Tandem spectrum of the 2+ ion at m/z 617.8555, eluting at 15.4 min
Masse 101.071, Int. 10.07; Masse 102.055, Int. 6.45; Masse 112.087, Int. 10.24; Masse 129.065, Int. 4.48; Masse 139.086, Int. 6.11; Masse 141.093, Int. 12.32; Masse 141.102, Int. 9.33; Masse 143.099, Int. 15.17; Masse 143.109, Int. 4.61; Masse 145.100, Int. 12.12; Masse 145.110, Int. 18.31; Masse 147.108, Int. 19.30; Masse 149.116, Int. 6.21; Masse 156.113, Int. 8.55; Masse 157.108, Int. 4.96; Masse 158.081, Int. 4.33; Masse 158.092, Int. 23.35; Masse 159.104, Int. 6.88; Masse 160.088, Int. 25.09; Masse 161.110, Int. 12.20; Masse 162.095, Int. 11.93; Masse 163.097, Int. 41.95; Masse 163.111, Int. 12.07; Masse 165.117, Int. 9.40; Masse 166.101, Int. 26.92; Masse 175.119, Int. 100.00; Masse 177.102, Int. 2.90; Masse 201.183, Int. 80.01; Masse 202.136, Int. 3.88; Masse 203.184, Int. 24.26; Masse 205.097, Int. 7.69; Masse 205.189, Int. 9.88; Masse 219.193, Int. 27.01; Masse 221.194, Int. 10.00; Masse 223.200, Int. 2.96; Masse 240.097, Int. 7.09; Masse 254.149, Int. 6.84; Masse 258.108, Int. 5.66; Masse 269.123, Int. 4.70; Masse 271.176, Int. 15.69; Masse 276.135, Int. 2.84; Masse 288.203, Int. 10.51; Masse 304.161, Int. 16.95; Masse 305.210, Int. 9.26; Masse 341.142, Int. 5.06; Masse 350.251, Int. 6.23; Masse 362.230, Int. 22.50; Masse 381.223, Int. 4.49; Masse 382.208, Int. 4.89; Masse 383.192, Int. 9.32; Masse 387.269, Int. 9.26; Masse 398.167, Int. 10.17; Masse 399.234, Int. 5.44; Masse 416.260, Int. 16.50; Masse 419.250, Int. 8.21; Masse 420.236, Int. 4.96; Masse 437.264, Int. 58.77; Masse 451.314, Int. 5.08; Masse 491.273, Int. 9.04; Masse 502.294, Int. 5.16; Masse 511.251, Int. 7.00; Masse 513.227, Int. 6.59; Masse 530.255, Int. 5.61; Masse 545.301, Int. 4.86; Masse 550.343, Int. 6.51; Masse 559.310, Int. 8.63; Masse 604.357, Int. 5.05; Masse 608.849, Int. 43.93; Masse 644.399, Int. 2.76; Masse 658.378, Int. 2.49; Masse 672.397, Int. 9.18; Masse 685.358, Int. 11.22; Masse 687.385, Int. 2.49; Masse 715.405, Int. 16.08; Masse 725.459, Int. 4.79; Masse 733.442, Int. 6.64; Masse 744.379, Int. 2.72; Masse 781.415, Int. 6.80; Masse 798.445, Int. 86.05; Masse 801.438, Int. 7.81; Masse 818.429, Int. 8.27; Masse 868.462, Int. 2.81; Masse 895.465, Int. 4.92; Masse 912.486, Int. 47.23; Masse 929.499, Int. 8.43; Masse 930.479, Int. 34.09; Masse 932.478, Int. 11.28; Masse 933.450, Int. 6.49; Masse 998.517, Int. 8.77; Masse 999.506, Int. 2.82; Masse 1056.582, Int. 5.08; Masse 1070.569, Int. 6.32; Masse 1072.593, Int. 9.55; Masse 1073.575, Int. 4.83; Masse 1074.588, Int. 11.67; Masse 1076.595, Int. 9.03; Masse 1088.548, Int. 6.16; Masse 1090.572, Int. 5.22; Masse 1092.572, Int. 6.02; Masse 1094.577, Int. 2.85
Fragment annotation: y(1) = 175.12, y(2) = 288.20, y(3) = 416.26, y(4) = 545.30, y(5) = 658.38, y(6) = 715.41, b(1) = 362.23, b(2) = 419.25, y(1)-H2O = 157.11, y(1)-NH3 = 158.09, y(2)-NH3 = 271.18, y(3)-NH3 = 399.23, y(7)-H2O = 798.45, b(3)-H2O = 502.29, b(4)-H2O = 559.31, b(5)-H2O = 672.40, b(6)-H2O = 801.44, b(7)-H2O = 929.50, b(7)-NH3 = 930.48, precursor-H2O++ = 608.85, imm(Q) = 101.07, imm(E) = 102.06, imm(R-NH3) = 112.09, whole tag = 305.21
Proposed peptides: {"(+304.21)-GGTGIEQLR": "99%"}
Molecular formula: C45[13C]7H91N16[15N]O17
Calculated monoisotopic mass: 1233.6984 Da
Error: -1.6 ppm
Backbone bonds with an ion: 8 of 8
Source protein: Small ribosomal subunit protein uS3 (rpsC, B0JHZ7)
Taxon: Microcystis aeruginosa
Measured neutral mass: 1233.696 Da
Order taken from the database: none

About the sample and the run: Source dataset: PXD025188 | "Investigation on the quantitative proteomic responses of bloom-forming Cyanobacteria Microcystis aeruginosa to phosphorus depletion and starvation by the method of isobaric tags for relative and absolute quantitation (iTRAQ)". The sample was prepared from Microcystis aeruginosa. The sample: strain: FACHB-905; material: cells; medium: BG-11 with varied phosphorus; time: 7 days; mixed conditions: phosphorus 5.4 mg/L (2 replicates), 0.054 mg/L (3 replicates), 0 mg/L (3 replicates); fraction: SCX fraction 6. Digestion: trypsin. Fragment spectra were generated by HCD and measured on Q Exactive HF.